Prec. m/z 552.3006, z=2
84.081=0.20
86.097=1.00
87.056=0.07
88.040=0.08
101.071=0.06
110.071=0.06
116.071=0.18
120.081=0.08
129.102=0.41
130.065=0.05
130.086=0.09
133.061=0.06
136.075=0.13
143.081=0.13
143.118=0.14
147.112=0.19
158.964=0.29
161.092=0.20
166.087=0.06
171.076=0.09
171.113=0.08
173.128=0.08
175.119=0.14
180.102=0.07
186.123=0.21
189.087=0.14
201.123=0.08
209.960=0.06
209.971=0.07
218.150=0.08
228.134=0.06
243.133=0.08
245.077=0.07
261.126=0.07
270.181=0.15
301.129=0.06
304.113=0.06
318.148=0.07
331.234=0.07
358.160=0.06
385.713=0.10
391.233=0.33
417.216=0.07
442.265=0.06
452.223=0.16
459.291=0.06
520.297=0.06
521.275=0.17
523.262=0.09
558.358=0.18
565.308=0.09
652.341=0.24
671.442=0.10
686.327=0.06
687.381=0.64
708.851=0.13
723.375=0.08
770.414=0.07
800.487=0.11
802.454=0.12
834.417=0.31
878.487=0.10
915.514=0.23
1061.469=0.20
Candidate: STDELVQIAK - 99%
Modified residues: none
Explained intensity: 39%
Protein match: Uncharacterized protein (NVIE_011680, A0A060HJI1)
Organism: Nitrososphaera viennensis
Precursor neutral mass: 1102.587 Da
Stretches of unproven order: S1-T2
Fragment annotation: immonium K-NH3 = 84.081; immonium L/I = 86.097; immonium D = 88.040; immonium Q = 101.071; y1-H2O+ = 129.102; y1-NH3+ = 130.086; y1+ = 147.112; a2+ = 161.092; b2-H2O+ = 171.076; b2+ = 189.087; y2-NH3+ = 201.123; y2+ = 218.150; b3+ = 304.113; y3+ = 331.234; DEL internal = 358.160; y4-NH3+ = 442.265; y4+ = 459.291; y5+ = 558.358; y6+ = 671.442; y7+ = 800.487; y8+ = 915.514

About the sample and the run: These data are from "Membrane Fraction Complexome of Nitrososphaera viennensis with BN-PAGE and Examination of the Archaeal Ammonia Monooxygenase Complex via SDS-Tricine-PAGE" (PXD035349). Source organism: Nitrososphaera viennensis EN76. Sample conditions: strain: EN76; material: membrane fraction; medium: freshwater medium with ammonium chloride and pyruvate; setting: continuous bioreactor culture; extract: n-dodecyl-beta-D-maltoside solubilised membrane proteins, gel bands. Cleavage enzyme: trypsin. Run on Q Exactive HF. Fragments with a clear isotope pattern were recalculated as singly charged ions.